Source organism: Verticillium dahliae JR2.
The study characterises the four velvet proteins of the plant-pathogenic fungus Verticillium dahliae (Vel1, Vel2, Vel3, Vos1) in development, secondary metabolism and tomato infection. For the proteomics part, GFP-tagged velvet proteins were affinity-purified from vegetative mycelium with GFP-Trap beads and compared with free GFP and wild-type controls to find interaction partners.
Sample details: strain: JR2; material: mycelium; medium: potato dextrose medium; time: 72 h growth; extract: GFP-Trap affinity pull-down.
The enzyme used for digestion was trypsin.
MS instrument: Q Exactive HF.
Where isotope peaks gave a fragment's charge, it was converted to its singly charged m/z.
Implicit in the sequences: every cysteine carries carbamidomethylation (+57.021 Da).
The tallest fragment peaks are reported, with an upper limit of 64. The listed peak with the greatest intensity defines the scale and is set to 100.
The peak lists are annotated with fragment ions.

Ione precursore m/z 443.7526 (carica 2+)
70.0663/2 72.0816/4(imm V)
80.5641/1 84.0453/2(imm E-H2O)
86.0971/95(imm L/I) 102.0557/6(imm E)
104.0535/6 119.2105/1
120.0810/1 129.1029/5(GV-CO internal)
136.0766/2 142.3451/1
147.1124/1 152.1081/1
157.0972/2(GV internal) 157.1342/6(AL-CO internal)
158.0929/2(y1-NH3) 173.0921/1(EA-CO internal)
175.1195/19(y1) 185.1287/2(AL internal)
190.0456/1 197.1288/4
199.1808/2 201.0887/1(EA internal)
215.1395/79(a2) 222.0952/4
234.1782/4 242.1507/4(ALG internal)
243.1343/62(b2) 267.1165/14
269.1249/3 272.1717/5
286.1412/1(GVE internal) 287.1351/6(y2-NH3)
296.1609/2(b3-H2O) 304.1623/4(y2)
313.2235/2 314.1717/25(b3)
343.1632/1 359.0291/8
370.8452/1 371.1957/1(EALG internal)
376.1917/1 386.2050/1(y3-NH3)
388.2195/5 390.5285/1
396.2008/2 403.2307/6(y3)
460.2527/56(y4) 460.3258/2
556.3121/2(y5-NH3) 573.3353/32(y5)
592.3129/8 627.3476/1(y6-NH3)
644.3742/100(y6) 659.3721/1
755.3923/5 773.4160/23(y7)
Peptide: LEALGVER
Est. probability: 0.99
PTMs: none | Formula: C38H67N11O13 | Precursor error: -1.5 ppm | Intensity explained: 85% | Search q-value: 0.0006